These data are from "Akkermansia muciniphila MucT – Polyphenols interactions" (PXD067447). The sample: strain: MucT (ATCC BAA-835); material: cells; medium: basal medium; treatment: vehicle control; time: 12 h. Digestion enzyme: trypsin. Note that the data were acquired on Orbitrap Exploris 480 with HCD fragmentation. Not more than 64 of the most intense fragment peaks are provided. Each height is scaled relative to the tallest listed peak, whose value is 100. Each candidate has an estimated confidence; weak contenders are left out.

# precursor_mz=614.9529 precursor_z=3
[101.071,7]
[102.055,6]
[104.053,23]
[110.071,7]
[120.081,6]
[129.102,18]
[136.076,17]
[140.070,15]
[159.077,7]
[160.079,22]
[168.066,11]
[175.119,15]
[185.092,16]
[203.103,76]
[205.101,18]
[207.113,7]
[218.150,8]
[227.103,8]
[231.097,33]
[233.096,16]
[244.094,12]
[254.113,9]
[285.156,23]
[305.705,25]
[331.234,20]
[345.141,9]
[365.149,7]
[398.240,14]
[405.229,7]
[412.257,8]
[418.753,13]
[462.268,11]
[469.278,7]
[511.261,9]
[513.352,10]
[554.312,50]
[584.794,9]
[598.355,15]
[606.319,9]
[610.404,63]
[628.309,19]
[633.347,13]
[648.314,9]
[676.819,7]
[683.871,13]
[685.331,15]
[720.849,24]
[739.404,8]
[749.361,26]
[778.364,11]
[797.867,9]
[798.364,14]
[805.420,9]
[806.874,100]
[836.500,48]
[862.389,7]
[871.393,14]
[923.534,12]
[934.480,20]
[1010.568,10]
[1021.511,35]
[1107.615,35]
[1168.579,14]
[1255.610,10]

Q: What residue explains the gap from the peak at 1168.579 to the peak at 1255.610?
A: The gap equals 87.031 and corresponds to serine (S), which has a residue mass of 87.032.

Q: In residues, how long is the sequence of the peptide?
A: Peptide length = 17 residues.

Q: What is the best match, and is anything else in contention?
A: TEGDANSFSGKTNEMVR
Conf.: probable, 90%

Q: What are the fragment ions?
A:
- 102.055: imm. E
- 104.053: imm. M
- 120.081: imm. F
- 175.119: y1
- 203.103: a2
- 231.097: b2
- 244.094: internal-NE
- 345.141: internal-TNE
- 405.229: y3
- 511.261: y9^2
- 584.794: y10^2
- 628.309: y11^2
- 648.314: y5
- 676.819: y12-NH3^2
- 685.331: y12^2
- 720.849: y13^2
- 749.361: y6
- 778.364: y14^2
- 797.867: y15-H2O^2
- 798.364: y15-NH3^2
- 806.874: y15^2
- 862.389: y16-H2O^2
- 871.393: y16^2
- 934.480: y8
- 1021.511: y9
- 1168.579: y10
- 1255.610: y11
Probably mixed in: MTDQTGTPSSPEPPKLR, 3+, precursor 614.64. Ions: b2 233.096, y4 513.352, y5 610.404, y7 836.500, y8 923.534, y9 1010.568, y10 1107.615